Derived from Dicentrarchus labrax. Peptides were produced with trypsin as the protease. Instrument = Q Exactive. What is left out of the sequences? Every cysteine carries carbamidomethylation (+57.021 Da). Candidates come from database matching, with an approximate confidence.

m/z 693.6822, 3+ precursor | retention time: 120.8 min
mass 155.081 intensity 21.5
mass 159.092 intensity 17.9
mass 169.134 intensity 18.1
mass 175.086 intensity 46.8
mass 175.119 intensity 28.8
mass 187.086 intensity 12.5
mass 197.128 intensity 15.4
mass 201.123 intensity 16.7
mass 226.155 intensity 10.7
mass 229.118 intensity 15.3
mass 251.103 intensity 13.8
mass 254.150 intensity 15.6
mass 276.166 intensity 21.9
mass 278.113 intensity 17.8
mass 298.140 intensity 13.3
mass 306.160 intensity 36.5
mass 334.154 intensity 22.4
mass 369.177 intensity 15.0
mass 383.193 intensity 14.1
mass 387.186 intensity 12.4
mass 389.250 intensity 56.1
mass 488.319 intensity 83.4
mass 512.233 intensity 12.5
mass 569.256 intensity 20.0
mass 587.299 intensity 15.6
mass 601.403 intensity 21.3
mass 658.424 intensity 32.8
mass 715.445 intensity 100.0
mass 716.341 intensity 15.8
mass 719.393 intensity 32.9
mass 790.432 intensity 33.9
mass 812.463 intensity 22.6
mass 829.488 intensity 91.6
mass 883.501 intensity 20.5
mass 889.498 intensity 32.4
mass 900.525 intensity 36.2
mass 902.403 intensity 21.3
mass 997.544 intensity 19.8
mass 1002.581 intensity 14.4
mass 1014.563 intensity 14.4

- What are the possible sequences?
  FWGPVEADYNANGGLVLTR, 99%

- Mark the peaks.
  155.081 internal GP, 159.092 W immonium, 169.134 internal PV-CO, 175.119 y1, 197.128 internal PV, 201.123 internal VE-CO, 229.118 internal VE, 254.150 internal GPV, 276.166 y2, 278.113 internal YN, 306.160 a2, 334.154 b2, 383.193 internal GPVE, 389.250 y3, 488.319 y4, 512.233 internal PVEAD, 587.299 b5, 601.403 y5, 658.424 y6, 715.445 y7, 716.341 b6, 812.463 y8-NH3, 829.488 y8, 883.501 y9-NH3, 900.525 y9, 902.403 b8, 997.544 y10-NH3, 1014.563 y10